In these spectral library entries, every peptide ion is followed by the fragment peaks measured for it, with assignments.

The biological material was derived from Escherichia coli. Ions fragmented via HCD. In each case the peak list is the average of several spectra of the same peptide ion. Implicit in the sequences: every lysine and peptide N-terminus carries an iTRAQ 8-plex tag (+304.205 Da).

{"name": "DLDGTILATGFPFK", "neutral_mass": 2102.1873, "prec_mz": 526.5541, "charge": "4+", "peaks": [[103.055, 13], [110.073, 59], [139.088, 15], [141.103, 13], [143.101, 16], [145.101, 20], [145.111, 10], [147.110, 17], [149.118, 12], [153.109, 24], [155.083, 13], [157.135, 12], [159.093, 20], [159.105, 18], [166.103, 69], [173.093, 17], [177.104, 12], [185.130, 13], [201.185, 52], [203.185, 13], [205.066, 33], [205.192, 15], [212.105, 31, "int ATG-18"], [217.135, 38], [219.195, 53], [221.195, 12], [223.202, 18], [229.120, 10], [230.116, 13, "int ATG"], [245.130, 12], [255.088, 17], [266.127, 13], [268.168, 12], [292.106, 14], [305.212, 16, "tag ion"], [310.117, 45], [323.221, 17], [327.143, 16], [348.224, 57, "y3^2"], [349.188, 11], [355.174, 13], [376.247, 17], [380.712, 10], [418.298, 25], [420.240, 80, "b1"], [428.248, 12], [437.257, 34], [438.176, 19], [451.254, 16], [451.317, 100, "y1"], [489.332, 13], [510.203, 10], [533.326, 31, "b2"], [598.389, 67, "y2"], [602.418, 11], [648.355, 33, "b3"], [695.443, 67, "y3"], [696.437, 22, "y3 isotope"], [705.376, 31, "b4"], [762.397, 10], [788.413, 54, "b5-18"], [806.424, 46, "b5"], [901.499, 18, "b6-18"], [919.511, 26, "b6"]]}
Conf.: 99%

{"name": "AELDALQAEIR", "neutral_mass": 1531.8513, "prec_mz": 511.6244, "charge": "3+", "peaks": [[101.072, 27, "imm Q"], [102.056, 26, "imm E"], [104.054, 8], [110.073, 47], [130.066, 12], [131.119, 10], [136.077, 17], [139.088, 11], [141.094, 7], [141.104, 8], [143.101, 14], [145.101, 17], [145.111, 9], [147.110, 14], [149.118, 11], [153.110, 39], [155.083, 11], [156.114, 8], [157.135, 11], [158.082, 8], [158.094, 20, "y1-17"], [159.078, 9], [159.093, 24], [163.100, 12], [163.113, 10], [165.119, 9], [166.103, 30], [175.121, 68, "y1"], [197.130, 16], [200.105, 8, "int QA"], [201.089, 14, "int AE"], [201.185, 37], [203.186, 10], [205.192, 11], [215.141, 10], [219.195, 29], [221.196, 9], [223.203, 9], [225.125, 9], [229.120, 22, "int LD"], [242.152, 9, "int LQ"], [271.179, 20, "y2-17"], [288.206, 73, "y2"], [299.672, 16, "y5-18^2"], [305.212, 21, "tag ion"], [323.223, 12], [329.149, 11, "int QAE"], [376.250, 83, "b1"], [417.249, 16, "y3"], [440.282, 12], [451.320, 21], [477.299, 25, "a2"], [488.288, 61, "y4"], [505.294, 100, "b2"], [598.337, 15, "y5-18"], [599.322, 28, "y5-17"], [616.347, 77, "y5"], [618.376, 19, "b3"], [729.432, 25, "y6"], [733.407, 96, "b4"], [776.450, 7, "a5"], [800.469, 16, "y7"], [804.445, 42, "b5"], [915.497, 12, "y8"]]}
Conf.: 99%

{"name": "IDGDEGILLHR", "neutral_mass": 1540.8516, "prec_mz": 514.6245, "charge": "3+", "peaks": [[101.072, 20], [102.056, 47, "imm E"], [104.054, 15], [110.072, 100, "imm H"], [133.062, 34], [136.077, 36], [139.088, 20], [141.094, 13], [141.104, 16], [143.101, 24], [145.101, 32], [145.111, 15], [147.110, 28], [149.118, 17], [153.110, 46], [157.099, 12], [159.105, 12], [160.089, 12], [161.112, 12], [162.096, 11], [163.099, 23], [163.112, 21], [165.119, 16], [166.103, 40], [175.120, 61, "y1"], [183.151, 27], [201.184, 58], [203.185, 20], [205.192, 22], [211.146, 12], [211.182, 32], [219.195, 51], [221.196, 16], [223.203, 22], [259.095, 64], [261.102, 37], [295.153, 15, "y2-17"], [305.212, 43, "tag ion"], [312.181, 21, "y2"], [323.223, 24], [374.234, 69], [376.249, 44], [392.245, 13], [404.280, 16], [406.242, 18], [418.297, 41, "b1"], [425.266, 36, "y3"], [440.282, 13], [451.319, 49], [487.317, 23], [517.370, 16], [533.325, 19, "b2"], [538.352, 58, "y4"], [552.368, 12], [562.351, 12, "a3"], [605.318, 11], [652.377, 17], [666.411, 12], [680.431, 12], [705.376, 35, "b4"], [708.460, 23, "y6"], [781.425, 20], [789.518, 13], [891.439, 21, "b6"]]}
Conf.: 99%

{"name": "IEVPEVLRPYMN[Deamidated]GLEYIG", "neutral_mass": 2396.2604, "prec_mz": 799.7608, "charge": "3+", "peaks": [[101.072, 7], [102.056, 15, "imm E"], [104.054, 4, "imm M"], [110.072, 12], [130.067, 4], [136.077, 100, "imm Y"], [139.088, 6], [141.094, 4], [141.104, 6], [143.101, 8], [145.101, 9], [145.111, 5], [147.110, 8], [149.118, 5], [157.099, 4], [159.093, 7], [161.112, 3], [163.099, 3], [163.112, 3], [165.119, 4], [166.103, 7], [169.135, 3, "int VP-28"], [175.121, 6], [183.151, 3], [189.125, 11, "y2"], [197.130, 4, "int VP"], [199.110, 3, "int PE-28"], [201.126, 5], [201.185, 18], [203.185, 5], [205.192, 5], [211.146, 4], [215.141, 3, "int LE-28"], [219.195, 17], [221.196, 4], [223.202, 5], [227.105, 5, "int PE"], [233.131, 4], [243.136, 4, "int LE"], [245.131, 4], [249.162, 11, "int YI-28"], [255.088, 3], [259.095, 10], [261.101, 3], [277.157, 4, "int YI"], [305.212, 13, "tag ion"], [323.223, 5], [390.302, 4, "a1"], [418.297, 27, "b1"], [440.283, 5], [451.320, 15], [547.342, 24, "b2"], [564.405, 4], [618.417, 3, "a3"], [620.886, 3, "b8^2"], [646.412, 17, "b3"], [873.980, 10, "b12^2"], [902.492, 14, "b13^2"], [945.034, 4], [959.033, 6, "b14^2"], [1009.558, 5], [1023.557, 18, "b15^2"], [1400.704, 5], [1628.816, 3]]}
Conf.: 99%

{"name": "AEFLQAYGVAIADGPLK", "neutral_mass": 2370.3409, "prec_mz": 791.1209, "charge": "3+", "peaks": [[101.072, 24, "imm Q"], [102.056, 12, "imm E"], [104.054, 12], [110.073, 32], [127.088, 12], [129.104, 15], [136.077, 100, "imm Y"], [139.088, 14], [141.095, 10], [141.104, 16], [143.101, 21], [145.101, 21], [145.111, 13], [147.110, 22], [149.118, 15], [155.083, 14], [157.099, 13], [157.135, 17], [159.093, 19], [163.099, 11], [163.113, 12], [165.119, 10], [166.103, 22], [169.099, 13], [175.121, 15], [183.151, 13], [185.130, 12], [201.185, 58], [203.186, 16], [205.192, 23], [212.105, 11], [219.195, 52], [221.196, 16], [223.203, 21], [228.136, 11, "int GVA"], [233.131, 13], [254.152, 14], [259.094, 21], [277.121, 22], [292.132, 11, "int AYG"], [305.212, 30, "tag ion"], [323.224, 26], [331.234, 10, "y3^2"], [376.250, 22, "b1"], [383.229, 23], [418.297, 18], [440.282, 12], [447.259, 21], [451.320, 76, "y1"], [482.777, 41], [505.293, 22, "b2"], [508.340, 10], [548.373, 34], [564.404, 10, "y2"], [592.820, 16], [652.363, 40, "b3"], [661.458, 24, "y3"], [718.482, 42, "y4"], [765.449, 26, "b4"], [833.513, 20, "y5"], [893.509, 33, "b5"], [904.547, 22, "y6"], [964.546, 42, "b6"], [1184.635, 35, "b8"]]}
Conf.: 99%